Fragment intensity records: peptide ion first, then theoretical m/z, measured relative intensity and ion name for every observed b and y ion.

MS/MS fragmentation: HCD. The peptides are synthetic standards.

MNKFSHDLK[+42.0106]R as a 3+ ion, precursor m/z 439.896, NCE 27
1) 593.8200/100.00 "y9(2+)"
2) 536.7985/68.02 "y8(2+)"
3) 573.3355/37.99 "y4"
4) 472.7511/33.01 "y7(2+)"
5) 797.4265/29.00 "y6"
6) 944.4948/23.00 "y7"
7) 458.3085/22.00 "y3"
8) 355.7008/16.00 "y5(2+)"
9) 399.2169/13.00 "y6(2+)"
10) 710.3944/10.00 "y5"
11) 246.0907/8.00 "b2"
12) 175.1190/6.00 "y1"
13) 345.2245/6.00 "y2"
14) 373.1761/6.00 "b6(2+)"

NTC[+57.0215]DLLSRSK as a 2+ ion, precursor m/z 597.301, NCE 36
1) 978.5037/100.00 "y8"
2) 818.4730/89.99 "y7"
3) 590.3621/85.99 "y5"
4) 703.4461/74.02 "y6"
5) 477.2780/72.02 "y4"
6) 216.0979/33.01 "b2"
7) 489.7555/23.00 "y8(2+)"
8) 540.2793/14.00 "y9(2+)"
9) 491.1555/13.00 "b4"
10) 390.2459/11.00 "y3"
11) 147.1128/9.00 "y1"
12) 234.1448/4.00 "y2"
13) 1079.5514/4.00 "y9"
14) 352.2267/2.00 "y6(2+)"

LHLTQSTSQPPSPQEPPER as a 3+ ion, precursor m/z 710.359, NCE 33
1) 567.2829/100.00 "y10(2+)"
2) 498.2671/35.01 "y4"
3) 1036.5059/30.00 "y9"
4) 1133.5586/27.00 "y10"
5) 852.4210/26.00 "y7"
6) 996.5109/20.00 "b9"
7) 426.7141/17.00 "y7(2+)"
8) 251.1503/13.00 "b2"
9) 364.2343/10.00 "b3"
10) 593.3406/9.00 "b5"
11) 939.4531/9.00 "y8"
12) 627.3097/7.00 "y5"
13) 175.1190/6.00 "y1"
14) 518.7565/6.00 "y9(2+)"
15) 781.4203/6.00 "b7"
16) 680.3726/5.00 "b6"
17) 868.4523/5.00 "b8"
18) 249.6372/4.00 "y4(2+)"
19) 465.2820/4.00 "b4"
20) 755.3682/4.00 "y6"
21) 401.2143/3.00 "y3"
22) 470.2302/2.00 "y8(2+)"
23) 883.4212/2.00 "y16(2+)"

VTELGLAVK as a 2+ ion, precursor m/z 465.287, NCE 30
1) 729.4505/100.00 "y7"
2) 830.4982/81.01 "y8"
3) 600.4079/56.98 "y6"
4) 487.3239/42.99 "y5"
5) 201.1234/41.99 "b2"
6) 317.2183/21.00 "y3"
7) 147.1128/12.00 "y1"
8) 246.1812/12.00 "y2"
9) 430.3024/6.00 "y4"
10) 330.1660/5.00 "b3"
11) 415.7527/3.00 "y8(2+)"
12) 684.3926/3.00 "b7"